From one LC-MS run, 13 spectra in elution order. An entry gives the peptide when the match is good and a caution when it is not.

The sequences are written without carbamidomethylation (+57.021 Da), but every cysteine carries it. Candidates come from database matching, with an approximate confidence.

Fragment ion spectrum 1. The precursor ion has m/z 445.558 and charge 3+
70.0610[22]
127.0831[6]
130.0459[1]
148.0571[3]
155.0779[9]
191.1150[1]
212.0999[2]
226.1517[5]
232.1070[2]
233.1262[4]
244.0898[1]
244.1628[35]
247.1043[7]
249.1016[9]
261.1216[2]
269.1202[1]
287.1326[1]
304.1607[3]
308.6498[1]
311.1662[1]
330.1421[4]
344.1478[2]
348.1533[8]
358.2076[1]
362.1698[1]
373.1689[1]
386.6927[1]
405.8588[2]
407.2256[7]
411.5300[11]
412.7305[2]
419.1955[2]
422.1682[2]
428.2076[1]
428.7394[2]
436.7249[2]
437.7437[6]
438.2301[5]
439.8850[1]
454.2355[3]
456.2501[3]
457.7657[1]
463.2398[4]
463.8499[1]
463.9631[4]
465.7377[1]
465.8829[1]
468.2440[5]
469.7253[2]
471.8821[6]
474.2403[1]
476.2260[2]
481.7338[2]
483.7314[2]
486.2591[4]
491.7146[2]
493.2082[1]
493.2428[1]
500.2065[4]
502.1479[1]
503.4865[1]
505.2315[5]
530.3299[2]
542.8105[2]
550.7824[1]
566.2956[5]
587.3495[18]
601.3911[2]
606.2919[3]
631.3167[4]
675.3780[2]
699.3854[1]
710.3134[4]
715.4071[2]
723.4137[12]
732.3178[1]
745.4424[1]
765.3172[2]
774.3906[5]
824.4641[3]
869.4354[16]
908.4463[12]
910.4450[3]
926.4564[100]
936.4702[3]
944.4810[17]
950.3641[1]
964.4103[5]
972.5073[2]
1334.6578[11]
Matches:
#1 NHLHNIAICDK, leaning
Fragment ions:
- y3, 422.1682
- y5, 606.2919
- b5(2+), 308.6498
- prec-NH3(3+), 439.8850
- prec, 1334.6578

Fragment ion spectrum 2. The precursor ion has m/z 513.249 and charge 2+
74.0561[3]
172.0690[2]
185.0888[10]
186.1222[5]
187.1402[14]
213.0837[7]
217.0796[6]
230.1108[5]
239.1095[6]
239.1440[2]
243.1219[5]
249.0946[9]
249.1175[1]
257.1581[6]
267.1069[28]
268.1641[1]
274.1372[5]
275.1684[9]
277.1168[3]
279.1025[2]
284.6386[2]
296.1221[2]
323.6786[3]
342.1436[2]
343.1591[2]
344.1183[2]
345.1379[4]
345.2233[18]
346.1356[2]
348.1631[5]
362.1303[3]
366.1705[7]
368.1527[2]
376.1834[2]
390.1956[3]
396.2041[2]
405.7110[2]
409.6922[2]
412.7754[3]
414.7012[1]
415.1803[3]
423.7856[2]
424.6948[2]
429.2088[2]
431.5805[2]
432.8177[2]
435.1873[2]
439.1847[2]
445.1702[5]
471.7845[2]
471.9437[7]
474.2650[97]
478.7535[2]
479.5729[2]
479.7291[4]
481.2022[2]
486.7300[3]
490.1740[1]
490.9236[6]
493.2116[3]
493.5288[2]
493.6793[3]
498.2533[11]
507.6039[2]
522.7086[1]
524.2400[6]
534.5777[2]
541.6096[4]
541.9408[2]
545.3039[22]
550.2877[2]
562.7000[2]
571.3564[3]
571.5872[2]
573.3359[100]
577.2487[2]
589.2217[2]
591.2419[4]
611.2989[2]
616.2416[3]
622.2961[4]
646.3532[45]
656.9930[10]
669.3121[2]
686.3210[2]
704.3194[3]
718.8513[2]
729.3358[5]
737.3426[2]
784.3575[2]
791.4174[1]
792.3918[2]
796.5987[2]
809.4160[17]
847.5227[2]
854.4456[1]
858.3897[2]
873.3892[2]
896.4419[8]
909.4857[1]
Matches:
#1 ESYTQIER, confident
Fragment ions:
- y4, 545.3039
- y5, 646.3532
- y5(2+), 323.6786
- y6, 809.4160
- y7, 896.4419
- b2, 217.0796
- y6-H2O, 791.4174
- y6-NH3, 792.3918
- y6-H2O(2+), 396.2041
- b3-H2O, 362.1303
- b5-H2O, 591.2419
- b6-H2O, 704.3194

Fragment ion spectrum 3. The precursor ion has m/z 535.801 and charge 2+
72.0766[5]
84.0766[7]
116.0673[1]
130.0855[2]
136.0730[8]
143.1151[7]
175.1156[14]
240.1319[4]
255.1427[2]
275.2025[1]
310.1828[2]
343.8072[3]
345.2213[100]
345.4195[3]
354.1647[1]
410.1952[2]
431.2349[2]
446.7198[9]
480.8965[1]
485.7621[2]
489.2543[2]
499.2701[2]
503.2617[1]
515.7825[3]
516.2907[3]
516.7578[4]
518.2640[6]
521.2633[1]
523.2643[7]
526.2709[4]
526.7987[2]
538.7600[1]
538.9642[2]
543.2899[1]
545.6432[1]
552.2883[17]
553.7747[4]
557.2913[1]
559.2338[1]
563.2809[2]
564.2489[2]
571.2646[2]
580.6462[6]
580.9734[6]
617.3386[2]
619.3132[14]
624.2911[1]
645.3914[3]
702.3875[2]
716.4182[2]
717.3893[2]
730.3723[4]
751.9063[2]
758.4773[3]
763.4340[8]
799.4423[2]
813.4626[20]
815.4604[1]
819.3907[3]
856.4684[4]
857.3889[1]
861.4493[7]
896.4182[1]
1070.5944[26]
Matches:
#1 EKPVTPFPR, fairly confident
Fragment ions:
- y1, 175.1156
- y4, 516.2907
- y5, 617.3386
- y6, 716.4182
- y7, 813.4626
- b7, 799.4423
- y2-NH3, 255.1427
- y4-NH3, 499.2701
- b2-H2O, 240.1319
- prec-H2O(2+), 526.7987
- prec, 1070.5944

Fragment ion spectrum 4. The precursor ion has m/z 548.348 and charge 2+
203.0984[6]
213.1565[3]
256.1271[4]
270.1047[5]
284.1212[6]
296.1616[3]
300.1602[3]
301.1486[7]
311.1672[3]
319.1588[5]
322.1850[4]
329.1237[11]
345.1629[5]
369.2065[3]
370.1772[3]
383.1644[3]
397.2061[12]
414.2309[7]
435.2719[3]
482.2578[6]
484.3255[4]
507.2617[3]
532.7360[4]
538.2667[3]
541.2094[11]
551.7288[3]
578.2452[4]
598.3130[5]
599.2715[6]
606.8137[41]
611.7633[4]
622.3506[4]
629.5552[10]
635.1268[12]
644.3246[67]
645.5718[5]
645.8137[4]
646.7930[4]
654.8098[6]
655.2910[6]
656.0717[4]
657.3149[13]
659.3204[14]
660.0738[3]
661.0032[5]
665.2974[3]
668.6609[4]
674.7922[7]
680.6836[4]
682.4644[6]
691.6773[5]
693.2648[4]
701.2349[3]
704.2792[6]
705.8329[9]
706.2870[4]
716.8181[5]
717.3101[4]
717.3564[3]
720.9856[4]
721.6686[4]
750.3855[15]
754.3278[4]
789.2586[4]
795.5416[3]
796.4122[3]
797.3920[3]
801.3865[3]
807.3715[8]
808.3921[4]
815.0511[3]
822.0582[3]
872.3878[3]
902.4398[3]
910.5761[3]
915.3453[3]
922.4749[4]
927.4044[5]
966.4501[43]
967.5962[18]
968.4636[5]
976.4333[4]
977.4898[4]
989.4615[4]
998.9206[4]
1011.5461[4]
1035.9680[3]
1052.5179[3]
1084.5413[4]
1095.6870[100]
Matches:
#1 KGDIVVPIVR, fairly confident
Fragment ions:
- y4, 484.3255
- y6, 682.4644
- y7, 795.5416
- y8, 910.5761
- y9, 967.5962
- b3, 301.1486
- b4, 414.2309
- b3-NH3, 284.1212
- b4-NH3, 397.2061
- prec, 1095.6870

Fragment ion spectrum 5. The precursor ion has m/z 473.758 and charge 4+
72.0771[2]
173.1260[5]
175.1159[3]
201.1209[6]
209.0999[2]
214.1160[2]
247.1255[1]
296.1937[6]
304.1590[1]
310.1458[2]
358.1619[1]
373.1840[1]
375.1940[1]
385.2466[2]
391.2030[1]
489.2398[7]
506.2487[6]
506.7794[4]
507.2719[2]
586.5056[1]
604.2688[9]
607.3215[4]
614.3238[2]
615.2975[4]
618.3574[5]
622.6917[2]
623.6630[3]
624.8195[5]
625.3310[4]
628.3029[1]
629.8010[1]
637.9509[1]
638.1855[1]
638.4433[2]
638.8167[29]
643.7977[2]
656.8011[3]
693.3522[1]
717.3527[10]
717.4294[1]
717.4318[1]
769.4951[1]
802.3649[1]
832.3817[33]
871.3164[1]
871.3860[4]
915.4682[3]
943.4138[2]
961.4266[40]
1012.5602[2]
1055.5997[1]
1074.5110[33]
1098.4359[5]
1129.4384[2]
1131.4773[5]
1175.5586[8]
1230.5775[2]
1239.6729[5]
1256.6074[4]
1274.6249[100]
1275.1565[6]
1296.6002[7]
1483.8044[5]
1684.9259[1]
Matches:
#1 AHTVPFQVTGHVGSVTVR, fairly confident
Fragment ions:
- y1, 175.1159
- y6, 618.3574
- y7, 717.4294
- y10, 1012.5602
- y10(2+), 506.7794
- y12, 1239.6729
- y14, 1483.8044
- b2, 209.0999
- b3, 310.1458
- b7(2+), 391.2030

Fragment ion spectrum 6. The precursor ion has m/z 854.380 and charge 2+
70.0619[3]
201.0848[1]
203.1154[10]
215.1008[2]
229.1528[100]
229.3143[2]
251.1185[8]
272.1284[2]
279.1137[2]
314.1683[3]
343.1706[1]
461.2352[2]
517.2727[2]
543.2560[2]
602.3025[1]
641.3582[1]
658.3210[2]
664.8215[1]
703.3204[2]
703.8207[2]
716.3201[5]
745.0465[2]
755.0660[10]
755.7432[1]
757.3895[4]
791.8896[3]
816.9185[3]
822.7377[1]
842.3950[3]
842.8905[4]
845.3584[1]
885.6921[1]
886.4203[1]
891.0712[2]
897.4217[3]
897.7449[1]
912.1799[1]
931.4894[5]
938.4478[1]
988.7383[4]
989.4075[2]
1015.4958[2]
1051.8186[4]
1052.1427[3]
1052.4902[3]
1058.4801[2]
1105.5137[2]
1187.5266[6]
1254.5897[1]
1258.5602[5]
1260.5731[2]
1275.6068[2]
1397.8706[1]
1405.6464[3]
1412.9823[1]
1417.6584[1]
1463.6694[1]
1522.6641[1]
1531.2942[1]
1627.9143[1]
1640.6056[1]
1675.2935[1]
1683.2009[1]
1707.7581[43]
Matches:
#1 SSEENFQEVYNFSK, fairly confident
Fragment ions:
- y5, 658.3210
- y6, 757.3895
- y7, 886.4203
- y10, 1275.6068
- y10-NH3, 1258.5602
- prec-H2O(2+), 845.3584
- prec, 1707.7581

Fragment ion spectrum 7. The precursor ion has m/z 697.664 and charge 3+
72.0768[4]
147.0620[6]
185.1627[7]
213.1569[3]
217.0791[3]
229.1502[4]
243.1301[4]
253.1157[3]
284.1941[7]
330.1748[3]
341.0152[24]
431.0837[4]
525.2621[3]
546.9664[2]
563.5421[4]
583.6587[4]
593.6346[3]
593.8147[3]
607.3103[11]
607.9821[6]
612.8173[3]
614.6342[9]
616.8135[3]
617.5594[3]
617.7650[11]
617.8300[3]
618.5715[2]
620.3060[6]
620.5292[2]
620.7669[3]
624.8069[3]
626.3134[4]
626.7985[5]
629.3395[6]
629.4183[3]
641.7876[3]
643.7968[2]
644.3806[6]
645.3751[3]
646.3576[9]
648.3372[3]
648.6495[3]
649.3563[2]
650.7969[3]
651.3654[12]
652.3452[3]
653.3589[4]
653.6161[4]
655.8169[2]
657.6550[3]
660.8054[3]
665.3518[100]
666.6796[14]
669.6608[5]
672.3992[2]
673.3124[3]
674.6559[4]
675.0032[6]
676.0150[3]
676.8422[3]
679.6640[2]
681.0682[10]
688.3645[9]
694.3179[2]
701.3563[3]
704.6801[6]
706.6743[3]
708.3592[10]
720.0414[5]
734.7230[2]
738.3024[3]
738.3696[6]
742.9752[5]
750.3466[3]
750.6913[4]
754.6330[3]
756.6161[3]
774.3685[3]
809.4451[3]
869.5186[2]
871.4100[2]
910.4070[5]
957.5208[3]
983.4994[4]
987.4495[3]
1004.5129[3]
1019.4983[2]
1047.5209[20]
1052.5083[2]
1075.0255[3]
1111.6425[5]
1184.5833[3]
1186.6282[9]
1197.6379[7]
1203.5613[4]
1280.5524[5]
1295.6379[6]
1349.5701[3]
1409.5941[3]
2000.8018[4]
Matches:
#1 LGIADLVEPETDDQGNYNK, tentative
Fragment ions:
- y11, 1280.5524
- y12, 1409.5941
- b3, 284.1941

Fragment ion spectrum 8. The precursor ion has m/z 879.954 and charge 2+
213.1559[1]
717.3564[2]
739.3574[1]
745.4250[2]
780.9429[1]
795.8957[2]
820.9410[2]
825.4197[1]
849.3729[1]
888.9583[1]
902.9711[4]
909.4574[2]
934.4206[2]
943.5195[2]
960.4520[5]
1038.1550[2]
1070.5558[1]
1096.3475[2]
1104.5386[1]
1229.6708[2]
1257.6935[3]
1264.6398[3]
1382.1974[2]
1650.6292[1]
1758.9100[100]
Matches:
#1 EGPAFTNVLLADEINR, tentative
Fragment ions:
- y6, 717.3564
- y8, 943.5195
- y11, 1257.6935
- prec, 1758.9100

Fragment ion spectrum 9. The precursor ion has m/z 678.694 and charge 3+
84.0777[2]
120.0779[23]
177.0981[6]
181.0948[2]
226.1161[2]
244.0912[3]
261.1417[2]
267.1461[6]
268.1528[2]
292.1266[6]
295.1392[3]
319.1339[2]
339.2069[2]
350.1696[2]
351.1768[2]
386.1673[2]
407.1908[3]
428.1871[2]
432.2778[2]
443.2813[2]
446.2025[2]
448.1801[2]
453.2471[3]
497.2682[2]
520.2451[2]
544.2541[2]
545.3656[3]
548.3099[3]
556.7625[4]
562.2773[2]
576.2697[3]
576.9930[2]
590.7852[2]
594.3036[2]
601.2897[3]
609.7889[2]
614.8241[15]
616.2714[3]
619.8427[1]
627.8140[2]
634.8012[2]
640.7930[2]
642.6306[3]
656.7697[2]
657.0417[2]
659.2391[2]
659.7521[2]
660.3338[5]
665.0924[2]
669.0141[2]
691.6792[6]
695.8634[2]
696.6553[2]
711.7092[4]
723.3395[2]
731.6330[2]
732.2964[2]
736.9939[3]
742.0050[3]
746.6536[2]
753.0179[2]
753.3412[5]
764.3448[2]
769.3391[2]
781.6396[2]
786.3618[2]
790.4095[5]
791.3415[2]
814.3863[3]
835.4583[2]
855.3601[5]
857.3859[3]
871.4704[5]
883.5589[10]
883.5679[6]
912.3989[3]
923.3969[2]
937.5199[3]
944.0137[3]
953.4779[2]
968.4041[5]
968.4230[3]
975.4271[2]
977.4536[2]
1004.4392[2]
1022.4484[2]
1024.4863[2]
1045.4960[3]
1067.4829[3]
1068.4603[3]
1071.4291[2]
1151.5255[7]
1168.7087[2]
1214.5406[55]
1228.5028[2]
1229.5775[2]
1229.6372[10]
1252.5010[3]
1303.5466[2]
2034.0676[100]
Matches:
#1 FFASEHFGVEPQIITLAK, fairly confident
Fragment ions:
- y4, 432.2778
- y5, 545.3656
- y8, 883.5589
- y11, 1168.7087
- y17(2+), 944.0137
- b2, 295.1392
- b8, 923.3969
- b10, 1151.5255
- b10(2+), 576.2697
- a2, 267.1461
- prec, 2034.0676
- imm(F), 120.0779

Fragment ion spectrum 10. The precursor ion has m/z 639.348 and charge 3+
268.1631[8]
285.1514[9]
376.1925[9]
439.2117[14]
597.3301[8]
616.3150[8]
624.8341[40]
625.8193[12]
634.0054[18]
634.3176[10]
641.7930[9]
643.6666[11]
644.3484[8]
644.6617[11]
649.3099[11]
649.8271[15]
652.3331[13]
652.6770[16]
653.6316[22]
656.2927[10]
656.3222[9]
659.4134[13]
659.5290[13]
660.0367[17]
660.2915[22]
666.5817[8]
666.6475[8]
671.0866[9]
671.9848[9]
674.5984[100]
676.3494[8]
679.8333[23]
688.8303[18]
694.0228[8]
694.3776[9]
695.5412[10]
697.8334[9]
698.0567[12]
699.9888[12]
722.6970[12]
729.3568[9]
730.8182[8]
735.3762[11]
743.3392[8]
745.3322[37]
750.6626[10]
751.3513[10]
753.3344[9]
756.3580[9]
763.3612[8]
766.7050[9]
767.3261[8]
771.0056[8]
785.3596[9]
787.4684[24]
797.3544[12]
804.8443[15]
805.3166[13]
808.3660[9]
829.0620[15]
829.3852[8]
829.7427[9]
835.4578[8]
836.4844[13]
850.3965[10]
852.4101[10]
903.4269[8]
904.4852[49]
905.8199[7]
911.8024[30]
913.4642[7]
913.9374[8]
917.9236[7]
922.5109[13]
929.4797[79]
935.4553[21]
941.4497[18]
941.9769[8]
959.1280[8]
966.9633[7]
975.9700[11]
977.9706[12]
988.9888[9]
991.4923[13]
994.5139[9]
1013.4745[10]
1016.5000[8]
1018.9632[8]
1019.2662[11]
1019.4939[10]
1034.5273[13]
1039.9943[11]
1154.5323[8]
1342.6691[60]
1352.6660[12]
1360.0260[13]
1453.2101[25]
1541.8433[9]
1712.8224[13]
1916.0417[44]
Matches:
#1 VFQGQDDLLLQALSIGAK, fairly confident
Fragment ions:
- y7, 659.4134
- y8, 787.4684
- y15, 1541.8433
- y16(2+), 835.4578
- b8, 903.4269
- b9, 1016.5000
- prec, 1916.0417

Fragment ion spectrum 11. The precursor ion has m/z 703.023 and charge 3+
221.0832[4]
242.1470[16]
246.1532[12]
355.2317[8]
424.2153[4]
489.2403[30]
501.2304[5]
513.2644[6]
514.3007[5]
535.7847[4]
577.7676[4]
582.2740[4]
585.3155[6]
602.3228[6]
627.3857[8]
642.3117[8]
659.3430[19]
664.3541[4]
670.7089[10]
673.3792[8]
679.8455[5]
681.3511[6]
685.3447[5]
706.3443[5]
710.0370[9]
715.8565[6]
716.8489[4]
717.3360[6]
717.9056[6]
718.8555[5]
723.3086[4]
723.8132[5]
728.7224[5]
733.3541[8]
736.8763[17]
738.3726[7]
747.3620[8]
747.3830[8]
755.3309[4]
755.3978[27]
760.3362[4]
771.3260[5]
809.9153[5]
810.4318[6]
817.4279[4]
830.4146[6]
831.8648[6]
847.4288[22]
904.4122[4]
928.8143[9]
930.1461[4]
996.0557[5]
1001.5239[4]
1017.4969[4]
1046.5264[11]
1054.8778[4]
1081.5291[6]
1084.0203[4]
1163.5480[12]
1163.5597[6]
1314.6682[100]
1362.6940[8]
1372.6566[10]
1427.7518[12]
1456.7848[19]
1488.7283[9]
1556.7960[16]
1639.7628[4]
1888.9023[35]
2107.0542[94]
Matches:
#1 IQLIDDFVGCVTSGLGADAR, confident
Fragment ions:
- y2, 246.1532
- y5, 489.2403
- y6, 602.3228
- y7, 659.3430
- y9, 847.4288
- y9(2+), 424.2153
- y12, 1163.5480
- y12(2+), 582.2740
- b2, 242.1470
- b3, 355.2317
- b9, 1001.5239
- y7-NH3, 642.3117
- b6-NH3, 681.3511

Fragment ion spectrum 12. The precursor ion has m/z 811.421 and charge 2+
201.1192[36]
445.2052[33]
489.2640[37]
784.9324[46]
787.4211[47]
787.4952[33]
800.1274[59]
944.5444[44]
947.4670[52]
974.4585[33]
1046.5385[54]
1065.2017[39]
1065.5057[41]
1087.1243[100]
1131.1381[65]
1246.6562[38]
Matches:
#1 DLFSLVEESIVENK, fairly confident
Fragment ions:
- y4, 489.2640
- y8, 947.4670
- y9, 1046.5385
- y11, 1246.6562
- b4-H2O, 445.2052

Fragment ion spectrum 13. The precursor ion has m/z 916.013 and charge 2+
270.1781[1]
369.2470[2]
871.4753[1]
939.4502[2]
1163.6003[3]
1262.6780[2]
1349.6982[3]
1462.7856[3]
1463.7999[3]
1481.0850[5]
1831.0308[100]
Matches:
#1 IVGVLSVDDIISSLWSK, fairly confident
Fragment ions:
- y10, 1163.6003
- y11, 1262.6780
- y12, 1349.6982
- y13, 1462.7856
- b3, 270.1781
- b4, 369.2470
- prec, 1831.0308
- y13+i, 1463.7999

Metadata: Material from Cuniculiplasma divulgatum was analysed. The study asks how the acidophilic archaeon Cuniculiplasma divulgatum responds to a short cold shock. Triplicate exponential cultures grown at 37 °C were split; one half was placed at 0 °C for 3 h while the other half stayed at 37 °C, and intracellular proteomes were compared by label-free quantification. Conditions of this sample: strain: S5 (JCM 30642T); material: cells; medium: modified DSMZ medium 88. Enzymatic digestion was performed using trypsin.